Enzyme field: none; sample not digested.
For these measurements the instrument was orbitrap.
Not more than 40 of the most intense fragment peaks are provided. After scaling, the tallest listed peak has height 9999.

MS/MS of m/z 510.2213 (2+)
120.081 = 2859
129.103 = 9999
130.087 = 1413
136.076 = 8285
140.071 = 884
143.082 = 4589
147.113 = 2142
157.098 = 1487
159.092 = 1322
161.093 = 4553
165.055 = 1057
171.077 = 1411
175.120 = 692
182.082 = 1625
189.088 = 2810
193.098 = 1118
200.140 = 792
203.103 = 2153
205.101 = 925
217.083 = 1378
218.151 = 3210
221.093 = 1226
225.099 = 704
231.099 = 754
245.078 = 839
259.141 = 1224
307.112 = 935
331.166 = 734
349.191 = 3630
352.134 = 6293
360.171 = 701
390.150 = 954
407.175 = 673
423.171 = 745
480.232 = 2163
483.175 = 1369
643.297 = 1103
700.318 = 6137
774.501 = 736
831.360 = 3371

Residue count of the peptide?
It has 9 residues.

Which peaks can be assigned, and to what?
147.113 -> y1, 218.151 -> y2, 349.191 -> y3, 480.232 -> y4, 643.297 -> y5, 700.318 -> y6, 831.360 -> y7, 189.088 -> b2, 129.103 -> y1-18, 130.087 -> y1-17, 200.140 -> y2-18, 171.077 -> b2-18, 161.093 -> a2, 193.098 -> internal GY-28, 221.093 -> internal GY, 352.134 -> internal MGY, 483.175 -> internal MGYM, 136.076 -> imm Y

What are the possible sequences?
STMGYMMAK
Confidence: near certain
Could also be: nothing close

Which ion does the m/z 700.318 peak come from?
That's y6 at m/z 700.318, in other words the last 6 residues (GYMMAK), charge 1+.

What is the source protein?
Heat shock protein HSP 90-beta (HSP90AB1, P08238), residues 615 to 623; it is shared, with other genes numbering 1.

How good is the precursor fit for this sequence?
The calculated m/z comes out at 510.2216, for an error of -0.5 ppm.